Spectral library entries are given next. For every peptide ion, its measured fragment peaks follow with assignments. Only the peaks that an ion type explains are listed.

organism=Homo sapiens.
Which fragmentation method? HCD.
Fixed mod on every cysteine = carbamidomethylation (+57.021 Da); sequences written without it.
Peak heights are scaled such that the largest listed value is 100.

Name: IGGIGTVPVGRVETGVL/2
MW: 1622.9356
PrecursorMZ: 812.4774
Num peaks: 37
143.118 3 a2
171.113 3 b2
197.128 1 int. VP
200.140 2 a3
228.134 9 b3
231.170 1 y2
240.134 3 int. GTV-H2O
254.150 1 int. PVG
258.145 2 int. GTV
285.156 4 int. GGIG
313.224 12 a4
341.219 3 b4
353.220 2 int. VPVG
370.244 2 a5
398.240 1 b5
471.293 1 a6
481.277 8 b6-H2O
499.287 2 b6
513.800 1 y10++
570.362 4 a7
580.346 14 b7-H2O
598.359 3 b7
638.364 2 int. PVGRVE
688.387 2 b15-H2O++
697.394 1 b15++
737.925 1 b16-H2O++
803.466 1 p-H2O++
830.473 4 y8
929.544 2 y9
1008.585 3 y10-H2O
1009.571 2 y10-NH3
1026.595 100 y10
1125.662 11 y11
1226.715 6 y12
1235.716 3 b13
1283.735 19 y13
1510.856 1 y16
Chance of being right: 99%

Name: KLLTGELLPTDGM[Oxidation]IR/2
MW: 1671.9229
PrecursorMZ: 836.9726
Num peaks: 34
175.120 11 y1
214.193 3 a2
224.175 5 b2-H2O
242.188 5 b2
337.261 14 b3-H2O
338.247 3 b3-NH3
355.272 26 b3
401.205 12 int. LTGE
428.263 19 y4-CH4SO
438.308 13 b4-H2O
456.319 13 b4
492.262 43 y4
513.339 3 b5
624.375 4 b6-H2O
642.384 17 b6
727.476 11 a7
741.393 51 b14-NH3++
755.469 29 b7
804.973 84 p-CH4SO++
805.390 100 y7
827.964 23 p-H2O++
850.543 4 b8-H2O
868.554 77 b8
918.472 45 y8
967.566 17 y9-CH4SO
1031.555 29 y9
1153.625 20 y11-CH4SO
1160.611 10 y10
1181.683 16 b11
1217.617 29 y11
1254.678 27 y12-CH4SO
1318.665 40 y12
1431.752 18 y13
1544.836 11 y14
Chance of being right: 99%

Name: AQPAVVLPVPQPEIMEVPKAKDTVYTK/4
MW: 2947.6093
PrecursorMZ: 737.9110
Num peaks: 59
211.144 2 int. LP
213.160 2 int. VL
226.119 51 int. QP
227.102 6 int. PE
248.161 5 y2
268.166 26 int. PAV
270.180 1 int. AVV
297.156 1 b3
310.212 3 int. VLP
367.234 30 int. PAVV
368.193 3 b4
396.224 2 int. QPAV
409.282 2 int. VVLP
411.224 6 y3
422.240 4 int. PVPQ
467.260 7 b5
471.226 2 int. PEIM
480.319 31 int. PAVVL
565.298 4 int. PQPEI
566.331 13 b6
575.827 6 y10++
577.371 9 int. PAVVLP
600.270 7 int. PEIME
611.340 6 y5
616.998 9 y16+++
625.361 3 y11++
651.418 2 a7
662.391 2 b7-NH3
679.414 18 b7
692.035 19 y18+++
696.343 2 int. PQPEIM
699.339 9 int. PEIMEV
726.368 2 y6
755.403 4 y13++
776.468 3 b8
795.101 2 y21+++
795.439 3 y21+++ iso1
811.945 7 y14++
812.446 7 y14++ iso1
854.465 2 y7
875.534 5 b9
915.987 4 y16-H2O++
916.490 5 y16-H2O++ iso1
924.993 100 y16++
980.019 2 y17-H2O++
980.513 5 y17-NH3++
1028.545 2 y18-H2O++
1029.041 4 y18-NH3++
1037.550 53 y18++
1087.084 2 y19++
1132.639 1 y10-H2O
1135.610 17 y20++
1150.648 29 y10
1192.151 4 y21++
1249.717 6 y11
1378.766 4 y12
1509.800 5 y13
1622.885 2 y14
1848.983 7 y16
Chance of being right: 99%

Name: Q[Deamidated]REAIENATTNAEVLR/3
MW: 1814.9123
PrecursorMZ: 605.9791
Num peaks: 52
158.092 8 y1-NH3
173.092 3 int. AT
175.120 20 y1
186.088 8 int. NA
201.087 3 int. EA
216.098 8 int. TN
226.082 12 int. EN-H2O
243.134 3 int. IE
243.618 2 b4++
244.093 11 int. EN
269.124 6 b2-NH3
288.203 16 y2
364.682 6 b6++
387.271 29 y3
393.213 2 y7-NH3++
415.194 6 b3
457.223 24 b8++
478.759 6 y9-H2O++
486.231 40 b4
499.234 11 b9-NH3++
507.747 10 b9++
516.315 45 y4
535.778 3 y10-H2O++
549.267 15 b10-H2O++
571.323 12 a5
582.294 3 b5-NH3
587.352 51 y5
599.315 91 b5
599.974 14 p-H2O+++
650.814 8 b12++
684.367 16 y6-NH3
700.359 11 a6
701.394 88 y6
728.357 91 b6
785.414 13 y7-NH3
802.442 100 y7
825.381 3 b7-NH3
842.400 90 b7
885.448 23 a8
895.425 2 b8-H2O
896.426 3 b8-H2O iso1
903.490 62 y8
913.442 48 b8
956.513 3 y9-H2O
974.522 10 y9
996.476 9 b9-H2O
997.471 12 b9-NH3
1014.482 13 b9
1070.560 3 y10-H2O
1071.546 6 y10-NH3
1088.574 8 y10
1115.537 2 b10
Chance of being right: 95%

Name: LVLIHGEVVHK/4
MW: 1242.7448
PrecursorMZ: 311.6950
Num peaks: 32
110.072 100 Imm-H
129.103 36 y1-H2O
130.087 17 y1-NH3
147.114 18 y1
185.166 77 a2
213.161 11 b2
266.163 43 y2-H2O
284.173 28 y2
286.142 7 int. GEV
306.121 13 int. HGE-H2O
308.174 4 int. IHG
324.132 15 int. HGE
336.205 5 int. VVH
364.237 13 int. LIH
383.243 10 y3
385.210 3 int. GEVV
394.216 23 y7-H2O++
403.221 31 y7++
421.258 2 int. LIHG
423.201 23 int. HGEV
437.214 5 int. IHGE
450.759 2 y8-H2O++
459.766 3 y8++
464.301 2 y4-H2O
465.250 2 int. EVVH
482.312 11 y4
593.344 3 y5-H2O
611.355 2 y5
650.368 23 y6-H2O
668.376 46 y6
787.433 3 y7-H2O
805.437 9 y7
Chance of being right: 99%